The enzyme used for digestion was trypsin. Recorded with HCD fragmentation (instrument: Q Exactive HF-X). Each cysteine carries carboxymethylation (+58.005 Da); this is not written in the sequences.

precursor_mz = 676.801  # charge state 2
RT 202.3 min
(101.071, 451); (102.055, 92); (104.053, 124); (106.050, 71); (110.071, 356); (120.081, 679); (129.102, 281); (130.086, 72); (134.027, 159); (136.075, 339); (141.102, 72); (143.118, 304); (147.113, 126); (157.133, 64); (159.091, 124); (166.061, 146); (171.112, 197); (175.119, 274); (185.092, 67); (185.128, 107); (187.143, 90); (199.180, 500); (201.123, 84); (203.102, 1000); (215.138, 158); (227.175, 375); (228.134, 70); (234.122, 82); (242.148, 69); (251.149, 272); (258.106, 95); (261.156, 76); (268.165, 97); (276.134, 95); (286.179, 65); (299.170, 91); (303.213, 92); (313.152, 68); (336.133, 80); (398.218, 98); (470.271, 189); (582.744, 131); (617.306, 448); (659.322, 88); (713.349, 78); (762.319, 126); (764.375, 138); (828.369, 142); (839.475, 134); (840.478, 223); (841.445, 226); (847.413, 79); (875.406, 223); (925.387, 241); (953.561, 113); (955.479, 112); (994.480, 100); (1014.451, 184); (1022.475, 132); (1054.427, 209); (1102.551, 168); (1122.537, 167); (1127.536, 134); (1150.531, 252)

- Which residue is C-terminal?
  Arginine, i.e. R.

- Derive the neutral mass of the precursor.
  1351.587 Da, calculated as (m/z − 1.00728) × 2.

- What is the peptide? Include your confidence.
  1) GLQECFPAICR (prob. 99%)

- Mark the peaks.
  101.071 = imm(Q), 102.055 = imm(E), 120.081 = imm(F), 143.118 = a2, 171.112 = b2, 175.119 = y1, 299.170 = b3, 336.133 = y2, 582.744 = y9-H2O^2+, 617.306 = y5, 764.375 = y6, 925.387 = y7, 1054.427 = y8
Probably mixed in: LIIWDSYTTNK/2 at m/z 677.36, with 147.113 = y1, 227.175 = b2, 261.156 = y2, 713.349 = y6, 828.369 = y7, 1014.451 = y8, 1127.536 = y9